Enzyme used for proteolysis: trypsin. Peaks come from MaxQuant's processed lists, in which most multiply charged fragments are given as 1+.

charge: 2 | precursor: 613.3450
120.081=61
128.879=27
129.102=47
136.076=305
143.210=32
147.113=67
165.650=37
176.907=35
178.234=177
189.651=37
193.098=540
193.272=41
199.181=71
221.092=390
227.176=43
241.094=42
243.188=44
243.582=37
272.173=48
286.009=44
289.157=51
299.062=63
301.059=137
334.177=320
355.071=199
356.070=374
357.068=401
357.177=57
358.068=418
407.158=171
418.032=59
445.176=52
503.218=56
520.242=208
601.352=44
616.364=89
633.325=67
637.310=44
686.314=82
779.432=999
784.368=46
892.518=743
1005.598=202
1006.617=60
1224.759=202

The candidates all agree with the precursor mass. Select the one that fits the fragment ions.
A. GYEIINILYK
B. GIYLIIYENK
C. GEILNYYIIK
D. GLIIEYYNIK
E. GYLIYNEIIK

Selected: E, GYLIYNEIIK. Counting the matched b and y ions gives 3 for A, 4 for B, 1 for C, 1 for D and 7 for E.

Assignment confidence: 99%
Fragment matches: y_6+ = 779.43, y_7+ = 892.52, a_2+ = 193.10, b_2+ = 221.09, b_3+ = 334.18, imm Y = 136.08, internal-IYNE = 520.24, y_8+ = 1005.60, internal-YNE = 407.16, y_5+ = 616.36, internal-LI-CO = 199.18, y_1+ = 147.11, internal-NEI = 357.18, y_1-H2O+ = 129.10, internal-LI = 227.18